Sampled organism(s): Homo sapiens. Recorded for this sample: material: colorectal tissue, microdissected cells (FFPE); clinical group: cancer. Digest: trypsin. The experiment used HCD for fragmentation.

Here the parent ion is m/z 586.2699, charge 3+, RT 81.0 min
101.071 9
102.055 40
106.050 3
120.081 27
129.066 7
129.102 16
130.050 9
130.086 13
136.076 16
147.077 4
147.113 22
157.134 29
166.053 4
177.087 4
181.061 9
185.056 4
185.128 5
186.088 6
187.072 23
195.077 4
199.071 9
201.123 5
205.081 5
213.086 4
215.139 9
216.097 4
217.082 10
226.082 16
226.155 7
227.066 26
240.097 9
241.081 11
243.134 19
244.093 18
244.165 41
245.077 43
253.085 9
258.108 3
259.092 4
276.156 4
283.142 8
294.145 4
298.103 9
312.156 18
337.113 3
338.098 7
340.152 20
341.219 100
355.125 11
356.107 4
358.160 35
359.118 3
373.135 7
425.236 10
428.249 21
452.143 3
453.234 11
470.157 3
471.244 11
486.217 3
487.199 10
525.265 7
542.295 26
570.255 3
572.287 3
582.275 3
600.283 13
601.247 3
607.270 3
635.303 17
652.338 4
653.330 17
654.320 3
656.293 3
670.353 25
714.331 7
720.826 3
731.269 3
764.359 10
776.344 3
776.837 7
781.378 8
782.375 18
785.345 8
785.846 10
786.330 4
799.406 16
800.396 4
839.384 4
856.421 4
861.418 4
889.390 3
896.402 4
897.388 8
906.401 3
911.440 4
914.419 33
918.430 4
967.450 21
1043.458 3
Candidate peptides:
1) EDILENEDEQNSPPK (0.99)
Backbone bonds with an ion: 12 of 14
Protein match: Sister chromatid cohesion protein PDS5 homolog B (PDS5B, Q9NTI5)
Location: 1272-1286
Peak annotations: 101.07 Q immonium; 102.06 a1; 129.10 y1-H2O; 130.09 y1-NH3; 147.11 y1; 215.14 int. LE-CO; 216.10 int. EN-CO; 217.08 a2; 226.08 int. EN-H2O; 226.16 y2-H2O; 227.07 b2-H2O; 240.10 int. EQ-H2O; 243.13 int. LE; 244.09 int. EN; 244.17 y2; 245.08 b2; 258.11 int. EQ; 340.15 b3-H2O; 341.22 y3; 355.13 int. ENE-H2O; 358.16 b3; 359.12 int. NED; 373.14 int. ENE; 428.25 y4; 453.23 b4-H2O; 471.24 b4; 486.22 int. LENE; 525.27 y5-NH3; 542.30 y5; 570.26 y10-H2O^2+; 582.28 b5-H2O; 600.28 b5; 652.34 y6-H2O; 653.33 y6-NH3; 670.35 y6; 714.33 b6; 781.38 y7-H2O; 782.38 y7-NH3; 896.40 y8-H2O; 897.39 y8-NH3; 914.42 y8; 1043.46 y9